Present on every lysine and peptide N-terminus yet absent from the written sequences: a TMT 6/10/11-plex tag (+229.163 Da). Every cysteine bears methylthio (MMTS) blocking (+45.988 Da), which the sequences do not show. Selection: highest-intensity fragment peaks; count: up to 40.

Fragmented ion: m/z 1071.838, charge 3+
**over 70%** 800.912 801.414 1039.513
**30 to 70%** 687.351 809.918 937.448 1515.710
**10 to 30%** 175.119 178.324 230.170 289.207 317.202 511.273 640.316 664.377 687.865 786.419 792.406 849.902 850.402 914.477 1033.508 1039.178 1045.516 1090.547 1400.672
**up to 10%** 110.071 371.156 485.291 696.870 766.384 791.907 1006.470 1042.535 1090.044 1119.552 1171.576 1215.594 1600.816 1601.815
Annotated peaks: {"175.119": "y1+", "511.273": "y4+", "640.316": "y5+", "937.448": "y8+", "849.902": "y14++", "317.202": "b1+", "485.291": "b3+", "687.351": "b5+", "786.419": "b6+", "914.477": "b7+", "1042.535": "b8+", "1171.576": "b9+", "1400.672": "b12+", "1515.710": "b13+", "1006.470": "y9-H3PO4+", "1119.552": "y10-H3PO4+", "687.865": "y12-H3PO4++", "1600.816": "y14-H3PO4+", "800.912": "y14-H3PO4++", "1090.044": "b19-H3PO4++", "289.207": "a1+", "1039.178": "prec-H3PO4+++", "371.156": "PASD internal", "110.071": "imm. H", "230.170": "cleaved tag", "801.414": "y14-H3PO4++ M+1", "850.402": "y14++ M+1", "1090.547": "b19-H3PO4++ M+1", "1601.815": "y14-H3PO4+ M+1"}
Leading candidate: SPASDVQQETGADPEVRLS[Phospho]PAEEAHQR, 0.99
Molecular formula: C127[13C]4H211N39[15N]O52P; Share of listed intensity explained: 72%; Protein: Unconventional myosin-XVIIIa (Myo18a, A0A4Y5WWJ7); Taxon: Mus musculus; Neutral mass: 3212.492 Da; Residues whose order the peaks leave open: P2-A3, S4-D5, T10-A12, P14-S19, P20-E22, A24-Q26

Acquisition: The sample material stems from Mus musculus. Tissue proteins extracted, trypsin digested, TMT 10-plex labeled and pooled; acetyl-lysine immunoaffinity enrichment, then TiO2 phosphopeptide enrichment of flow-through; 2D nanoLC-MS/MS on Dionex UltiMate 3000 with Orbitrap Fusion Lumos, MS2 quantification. Recorded for this sample: strain: C57BL/6J; material: quadriceps muscle; extract: TiO2 phosphopeptide enrichment (acetyl-lysine flow-through); sex: female; mixed groups: young, aged, aged + Corylin, pooled reference. Proteins were subjected to digestion with trypsin. MS instrument: Orbitrap Fusion Lumos.